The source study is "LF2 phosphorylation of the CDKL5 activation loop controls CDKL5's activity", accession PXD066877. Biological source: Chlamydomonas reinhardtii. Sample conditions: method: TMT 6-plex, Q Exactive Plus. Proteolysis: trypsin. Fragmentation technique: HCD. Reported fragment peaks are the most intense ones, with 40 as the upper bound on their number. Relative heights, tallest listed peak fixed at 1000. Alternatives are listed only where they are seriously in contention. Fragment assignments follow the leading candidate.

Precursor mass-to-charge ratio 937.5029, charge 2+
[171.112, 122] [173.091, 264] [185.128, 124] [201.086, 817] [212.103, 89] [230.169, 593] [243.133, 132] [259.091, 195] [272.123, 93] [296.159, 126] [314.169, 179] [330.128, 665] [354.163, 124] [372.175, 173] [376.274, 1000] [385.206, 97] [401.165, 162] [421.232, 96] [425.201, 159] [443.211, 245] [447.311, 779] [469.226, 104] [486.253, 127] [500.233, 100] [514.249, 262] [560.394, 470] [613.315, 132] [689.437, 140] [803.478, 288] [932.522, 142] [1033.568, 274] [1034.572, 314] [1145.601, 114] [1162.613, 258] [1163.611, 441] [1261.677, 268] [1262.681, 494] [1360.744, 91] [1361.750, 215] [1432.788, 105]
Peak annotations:
mz,ion
171.112,internal AV
173.091,a2
185.128,internal LA
201.086,b2
230.169,whole tag
243.133,internal EL
259.091,internal EE
296.159,internal ELA-H2O
314.169,internal ELA
330.128,b3
354.163,internal EEL-H2O
372.175,internal EEL
376.274,y1
425.201,b4-H2O
443.211,b4
447.311,y2
486.253,a5
514.249,b5
560.394,y3
613.315,b6
689.437,y4
803.478,y5
932.522,y6
1033.568,y7
1034.572,y7 M+1
1162.613,y8
1261.677,y9
1360.744,y10
Best match: AEELAVVETENELAK(tmt) (0.99)
PTMs: a TMT 6/10/11-plex tag on K15
Explained intensity: 80%
Measured neutral mass: 1872.991 Da
Residues whose order the peaks leave open: A1-E2